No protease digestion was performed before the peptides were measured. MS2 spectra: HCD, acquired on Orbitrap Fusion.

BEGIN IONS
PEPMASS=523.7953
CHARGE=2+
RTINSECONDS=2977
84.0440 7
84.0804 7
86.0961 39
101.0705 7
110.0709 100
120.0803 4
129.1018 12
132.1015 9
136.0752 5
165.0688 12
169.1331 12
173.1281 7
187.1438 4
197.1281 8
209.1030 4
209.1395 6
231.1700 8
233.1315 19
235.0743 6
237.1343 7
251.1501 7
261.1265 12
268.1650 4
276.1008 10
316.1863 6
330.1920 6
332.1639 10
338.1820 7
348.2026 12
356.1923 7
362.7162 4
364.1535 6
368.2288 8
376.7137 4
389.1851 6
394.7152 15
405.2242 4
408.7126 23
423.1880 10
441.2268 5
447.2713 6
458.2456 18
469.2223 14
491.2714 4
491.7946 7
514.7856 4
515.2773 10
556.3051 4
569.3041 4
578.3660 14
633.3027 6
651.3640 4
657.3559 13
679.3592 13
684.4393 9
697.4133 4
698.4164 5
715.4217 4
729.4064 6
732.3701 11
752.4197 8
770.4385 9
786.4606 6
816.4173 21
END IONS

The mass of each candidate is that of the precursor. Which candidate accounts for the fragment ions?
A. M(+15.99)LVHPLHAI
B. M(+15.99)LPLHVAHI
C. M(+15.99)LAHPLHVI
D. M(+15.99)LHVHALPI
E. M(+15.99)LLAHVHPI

Chosen: C (M(+15.99)LAHPLHVI). Series b and y, matched ions: 4 for A, 4 for B, 13 for C, 4 for D and 4 for E.

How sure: near certain
Assignments: 86.0961 L/I immonium, 110.0709 H immonium, 132.1015 y1, 197.1281 b2-CH4SO, 209.1030 int(AH), 209.1395 int(HV-CO), 231.1700 y2, 233.1315 a2, 237.1343 int(HV), 251.1501 int(LH), 261.1265 b2, 268.1650 b3-CH4SO, 332.1639 b3, 348.2026 int(HPL), 368.2288 y3, 405.2242 b4-CH4SO, 408.7126 b7²⁺, 441.2268 a4, 447.2713 int(PLHV), 458.2456 b8²⁺, 469.2223 b4, 491.7946 p-CH4SO²⁺, 514.7856 p-H2O²⁺, 515.2773 p-NH3²⁺, 578.3660 y5, 651.3640 a6, 679.3592 b6, 715.4217 y6, 752.4197 b7-CH4SO, 786.4606 y7, 816.4173 b7